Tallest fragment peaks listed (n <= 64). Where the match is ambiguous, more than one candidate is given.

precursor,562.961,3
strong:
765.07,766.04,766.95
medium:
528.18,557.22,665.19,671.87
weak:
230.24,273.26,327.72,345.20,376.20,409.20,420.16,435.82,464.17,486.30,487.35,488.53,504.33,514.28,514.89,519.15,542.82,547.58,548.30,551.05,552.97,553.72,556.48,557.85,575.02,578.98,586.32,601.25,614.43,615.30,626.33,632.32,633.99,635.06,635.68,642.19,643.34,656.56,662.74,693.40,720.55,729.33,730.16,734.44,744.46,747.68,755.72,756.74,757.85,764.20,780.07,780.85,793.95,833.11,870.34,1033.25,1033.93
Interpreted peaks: y1 at 376.20; y2 at 504.33; y3 at 632.32; y5(2+) at 435.82; y7(2+) at 542.82; y10(2+) at 671.87; b1 at 345.20; b8(2+) at 528.18; b10(2+) at 656.56; y3-NH3 at 615.30; precursor-H2O(3+) at 557.22
Top candidate: (+229.16)-DGNSLTSEQQK(+229.16) with a sodium ion in place of a proton (+21.982 Da) (unlocalised)
Reliability: 90%
Measured neutral mass: 1685.861 Da

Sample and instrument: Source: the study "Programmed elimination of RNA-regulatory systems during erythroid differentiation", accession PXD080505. Organisms in this study: Homo sapiens and Mus musculus. Sample details: material: sorted blood reticulocytes; method: TMT multiplexed, SPS-MS3 with FAIMS; fraction: BPRP fraction 08. Digestion: trypsin. Fragmentation was done with CID. Fragment tolerance: 0.5 m/z.